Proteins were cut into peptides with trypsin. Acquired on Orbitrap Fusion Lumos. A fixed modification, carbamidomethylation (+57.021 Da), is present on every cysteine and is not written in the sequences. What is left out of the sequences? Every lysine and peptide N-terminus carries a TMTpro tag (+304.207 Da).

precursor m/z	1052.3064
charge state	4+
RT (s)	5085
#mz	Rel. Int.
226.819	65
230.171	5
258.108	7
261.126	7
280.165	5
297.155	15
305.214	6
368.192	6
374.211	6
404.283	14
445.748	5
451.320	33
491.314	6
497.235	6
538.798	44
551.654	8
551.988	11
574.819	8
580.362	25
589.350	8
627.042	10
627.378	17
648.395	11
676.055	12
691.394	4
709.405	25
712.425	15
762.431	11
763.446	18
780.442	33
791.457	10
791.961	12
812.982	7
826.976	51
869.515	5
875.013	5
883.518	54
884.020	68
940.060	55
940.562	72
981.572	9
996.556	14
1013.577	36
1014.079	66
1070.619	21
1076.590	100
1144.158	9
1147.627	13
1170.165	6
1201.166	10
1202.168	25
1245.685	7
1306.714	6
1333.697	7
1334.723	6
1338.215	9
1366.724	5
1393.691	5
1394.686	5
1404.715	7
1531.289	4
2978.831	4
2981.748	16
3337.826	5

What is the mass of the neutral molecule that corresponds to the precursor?
First m/z − 1.00728, then × 4: 4205.196 Da.

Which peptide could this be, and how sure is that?
VSVGDKTQTGALIM[Oxidation]IFDSADGAADAAPAQAEEK, probability 99%

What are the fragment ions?
m/z 258.108: internal AAD
m/z 261.126: internal IM[Oxidation]
m/z 297.155: internal PAQ
m/z 305.214: cleaved tag
m/z 368.192: internal APAQ
m/z 374.211: internal LIM[Oxidation]
m/z 404.283: b1
m/z 445.748: y5-H2O 2+
m/z 451.320: y1
m/z 491.314: b2
m/z 497.235: internal PAQAE
m/z 538.798: y7 2+
m/z 580.362: y2
m/z 648.395: b7 2+
m/z 691.394: y3-H2O
m/z 709.405: y3
m/z 712.425: b8 2+
m/z 762.431: b5
m/z 780.442: y4
m/z 791.457: b10 2+
m/z 791.961: b10 2+ iso1
m/z 826.976: b11 2+
m/z 875.013: b12-NH3 2+
m/z 883.518: b12 2+
m/z 884.020: b12 2+ iso1
m/z 940.060: b13 2+
m/z 940.562: b13 2+ iso1
m/z 1013.577: b14 2+
m/z 1014.079: b14 2+ iso1
m/z 1076.590: y7
m/z 1147.627: y8
m/z 1201.166: b17 2+
m/z 1333.697: y10
m/z 1404.715: y11

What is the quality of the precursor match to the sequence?
The m/z should be 1052.3069 in theory, so the error is -0.4 ppm.

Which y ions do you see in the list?
y1, y2, y3, y4, y7, y8, y10 and y11.